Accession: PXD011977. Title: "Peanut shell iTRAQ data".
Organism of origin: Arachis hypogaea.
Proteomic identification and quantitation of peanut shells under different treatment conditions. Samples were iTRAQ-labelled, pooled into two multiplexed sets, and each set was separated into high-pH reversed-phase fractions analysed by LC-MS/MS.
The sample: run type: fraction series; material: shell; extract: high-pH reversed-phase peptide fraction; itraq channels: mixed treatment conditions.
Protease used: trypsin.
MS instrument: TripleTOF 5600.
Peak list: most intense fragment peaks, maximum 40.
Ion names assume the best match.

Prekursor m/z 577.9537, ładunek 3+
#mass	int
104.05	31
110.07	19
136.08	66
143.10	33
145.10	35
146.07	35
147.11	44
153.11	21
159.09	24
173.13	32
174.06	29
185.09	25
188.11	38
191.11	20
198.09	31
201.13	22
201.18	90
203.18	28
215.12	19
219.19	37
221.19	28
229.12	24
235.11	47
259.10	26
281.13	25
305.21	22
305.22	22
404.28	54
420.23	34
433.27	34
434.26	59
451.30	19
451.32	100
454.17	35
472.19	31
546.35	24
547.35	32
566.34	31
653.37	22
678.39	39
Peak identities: 451.32 (y_1 +K(+304.21)) | 566.34 (y_2 +D) | 653.37 (y_3 +S) | 174.06 (b_1 +(+42.01)-M) | 472.19 (b_4-H2O) | 146.07 (a_1) | 104.05 (immonium M)
Peptide: (+42.01)-MNTTVLDFDSDK(+304.21)
Match confidence: 90%
Backbone bonds with an ion: 4 of 11
Precursor neutral mass: 1730.839 Da
Order not fixed by the main ion series: N2-D9